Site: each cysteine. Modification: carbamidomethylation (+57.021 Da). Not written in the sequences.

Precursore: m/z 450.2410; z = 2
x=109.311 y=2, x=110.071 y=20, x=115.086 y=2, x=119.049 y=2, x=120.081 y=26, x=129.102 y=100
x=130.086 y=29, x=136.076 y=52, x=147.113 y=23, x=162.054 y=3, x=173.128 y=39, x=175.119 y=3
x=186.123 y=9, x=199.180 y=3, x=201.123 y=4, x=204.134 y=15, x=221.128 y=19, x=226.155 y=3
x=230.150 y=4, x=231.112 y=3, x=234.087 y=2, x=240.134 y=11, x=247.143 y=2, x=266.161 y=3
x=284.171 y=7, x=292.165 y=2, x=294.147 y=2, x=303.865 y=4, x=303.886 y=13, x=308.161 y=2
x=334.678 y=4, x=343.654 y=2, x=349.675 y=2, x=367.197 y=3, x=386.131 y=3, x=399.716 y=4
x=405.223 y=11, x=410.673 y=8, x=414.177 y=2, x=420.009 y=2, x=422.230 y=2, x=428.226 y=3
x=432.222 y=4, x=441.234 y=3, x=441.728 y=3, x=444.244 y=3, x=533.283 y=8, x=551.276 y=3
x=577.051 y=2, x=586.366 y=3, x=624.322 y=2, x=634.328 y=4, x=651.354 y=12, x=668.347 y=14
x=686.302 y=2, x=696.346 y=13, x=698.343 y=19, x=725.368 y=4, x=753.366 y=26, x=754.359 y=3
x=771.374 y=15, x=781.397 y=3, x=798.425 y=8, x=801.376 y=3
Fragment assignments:
- 147.113: y1
- 204.134: y2
- 367.197: y3
- 651.354: y5
- 798.425: y6
- 399.716: y6++
- 405.223: b3
- 533.283: b4
- 696.346: b5
- 753.366: b6
- 129.102: y1-H2O
- 130.086: y1-NH3
- 186.123: y2-H2O
- 634.328: y5-NH3
- 781.397: y6-NH3
- 231.112: b2-H2O
- 221.128: a2
- 668.347: a5
- 725.368: a6
- 441.234: p-H2O++
- 441.728: p-NH3++
- 120.081: immonium F
- 136.076: immonium Y
Rank 1: TFRQYGK
Assignment confidence: very strong, 99%
Elemental formula: C41H62N12O11 | Share of listed intensity explained: 63% | Backbone bonds with an ion: 6 of 6 | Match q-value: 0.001 | Protein match: Protein FAM210A (FAM210A, Q96ND0) | Residues: 129-135 | Residues whose order the peaks leave open: none

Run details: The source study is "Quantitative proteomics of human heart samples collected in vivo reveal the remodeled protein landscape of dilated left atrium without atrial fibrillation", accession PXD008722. The origin of the sample is Homo sapiens. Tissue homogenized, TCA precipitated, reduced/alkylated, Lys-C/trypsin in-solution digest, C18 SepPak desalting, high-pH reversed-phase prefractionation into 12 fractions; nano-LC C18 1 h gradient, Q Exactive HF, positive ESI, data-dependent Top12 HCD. The sample: material: right atrium biopsy; clinical group: mitral valve regurgitation; fraction: 5. Digestion: trypsin. Spectra were acquired by HCD fragmentation.